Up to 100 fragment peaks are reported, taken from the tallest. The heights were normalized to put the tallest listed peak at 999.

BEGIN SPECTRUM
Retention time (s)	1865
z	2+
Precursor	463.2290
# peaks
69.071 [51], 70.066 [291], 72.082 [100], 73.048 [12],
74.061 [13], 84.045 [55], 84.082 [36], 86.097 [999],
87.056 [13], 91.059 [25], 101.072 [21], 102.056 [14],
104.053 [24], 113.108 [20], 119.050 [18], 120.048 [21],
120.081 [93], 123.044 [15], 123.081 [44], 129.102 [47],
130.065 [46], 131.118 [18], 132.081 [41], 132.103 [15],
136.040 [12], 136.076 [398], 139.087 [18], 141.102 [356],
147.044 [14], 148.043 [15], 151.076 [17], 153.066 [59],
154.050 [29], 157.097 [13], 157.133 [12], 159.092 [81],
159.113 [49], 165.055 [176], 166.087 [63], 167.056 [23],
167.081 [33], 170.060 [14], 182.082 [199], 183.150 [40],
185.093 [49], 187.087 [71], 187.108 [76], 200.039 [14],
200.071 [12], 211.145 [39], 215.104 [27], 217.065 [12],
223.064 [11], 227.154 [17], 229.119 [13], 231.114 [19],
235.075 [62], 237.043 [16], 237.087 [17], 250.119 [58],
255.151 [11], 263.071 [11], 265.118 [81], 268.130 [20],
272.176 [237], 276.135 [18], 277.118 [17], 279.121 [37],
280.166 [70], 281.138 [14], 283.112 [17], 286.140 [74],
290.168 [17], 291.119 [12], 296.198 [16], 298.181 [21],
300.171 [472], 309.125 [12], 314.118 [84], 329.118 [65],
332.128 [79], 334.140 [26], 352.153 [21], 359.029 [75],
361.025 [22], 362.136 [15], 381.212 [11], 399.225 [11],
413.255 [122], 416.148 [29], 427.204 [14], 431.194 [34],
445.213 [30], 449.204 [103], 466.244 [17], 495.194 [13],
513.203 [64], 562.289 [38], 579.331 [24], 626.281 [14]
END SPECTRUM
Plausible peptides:
1. IWIPSM(+15.99)Y (confidence 99%)
Calculated mass: 924.4415 Da; Matched intensity: 60%; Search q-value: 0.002; From protein: Uncharacterized protein (NITMOv2_0186, A0A0K2G6M7); Protein positions: 91-97
Matched peaks:
immonium P 70.066
immonium L/I 86.097
immonium M 104.053
immonium Y 136.076
int PS-CO 157.097
immonium W 159.092
int PS-H2O 167.081
y_1 182.082
int IP-CO 183.150
int PS 185.093
int IP 211.145
int SM(+15.99)-H2O 217.065
int SM(+15.99) 235.075
y_2-CH4SO 265.118
a_2 272.176
b_2 300.171
int PSM(+15.99)-H2O 314.118
y_2 329.118
int PSM(+15.99) 332.128
y_3-CH4SO 352.153
b_3 413.255
y_3 416.148
int IPSM(+15.99) 445.213
y_4-CH4SO 449.204
y_4-H2O 495.194
y_4 513.203
y_5-CH4SO 562.289
b_5-H2O 579.331
y_5 626.281

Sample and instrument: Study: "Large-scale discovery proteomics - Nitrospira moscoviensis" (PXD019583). The sample was taken from Nitrospira moscoviensis. Conditions of this sample: strain: M-1; genome: NZ_CP011801.1; material: cells; medium: NOB mineral salts medium with nitrite; setting: membrane bioreactor, steady state; extract: membrane protein fraction (DDM solubilised). Proteins were cut into peptides with chymotrypsin. Acquired on Q Exactive.